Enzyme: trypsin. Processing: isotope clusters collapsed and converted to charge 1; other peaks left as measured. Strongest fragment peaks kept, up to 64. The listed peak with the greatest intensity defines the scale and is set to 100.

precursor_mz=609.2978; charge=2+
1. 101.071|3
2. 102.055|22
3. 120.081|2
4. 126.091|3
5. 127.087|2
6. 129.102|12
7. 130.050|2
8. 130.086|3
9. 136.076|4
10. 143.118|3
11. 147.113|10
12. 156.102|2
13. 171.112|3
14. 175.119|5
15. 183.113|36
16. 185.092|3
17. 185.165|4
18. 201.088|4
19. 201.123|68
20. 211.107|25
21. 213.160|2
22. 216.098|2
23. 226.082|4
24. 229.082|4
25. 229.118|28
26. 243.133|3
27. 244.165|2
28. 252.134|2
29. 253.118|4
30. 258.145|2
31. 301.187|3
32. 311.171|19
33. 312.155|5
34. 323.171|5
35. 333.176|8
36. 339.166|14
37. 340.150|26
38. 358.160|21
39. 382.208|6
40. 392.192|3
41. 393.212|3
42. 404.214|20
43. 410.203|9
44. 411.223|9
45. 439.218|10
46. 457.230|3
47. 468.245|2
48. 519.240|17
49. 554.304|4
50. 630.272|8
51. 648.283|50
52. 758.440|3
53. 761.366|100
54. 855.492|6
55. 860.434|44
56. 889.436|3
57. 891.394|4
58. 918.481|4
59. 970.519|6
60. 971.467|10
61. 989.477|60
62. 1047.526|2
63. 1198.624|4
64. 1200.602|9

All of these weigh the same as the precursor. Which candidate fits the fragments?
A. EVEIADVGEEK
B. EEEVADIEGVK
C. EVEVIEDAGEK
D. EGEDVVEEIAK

C, i.e. EVEVIEDAGEK. Matched fragment ions of the b and y series: 5 for A, 1 for B, 11 for C and 1 for D.

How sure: firm
Interpreted peaks: 147.11 (y1) | 333.18 (y3) | 404.21 (y4) | 519.24 (y5) | 648.28 (y6) | 761.37 (y7) | 860.43 (y8) | 989.48 (y9) | 229.12 (b2) | 358.16 (b3) | 457.23 (b4) | 129.10 (y1-H2O) | 130.09 (y1-NH3) | 258.15 (y2-H2O) | 630.27 (y6-H2O) | 971.47 (y9-H2O) | 211.11 (b2-H2O) | 340.15 (b3-H2O) | 439.22 (b4-H2O) | 102.06 (a1) | 201.12 (a2) | 185.17 (int(VI-CO)) | 213.16 (int(VI)) | 243.13 (int(IE))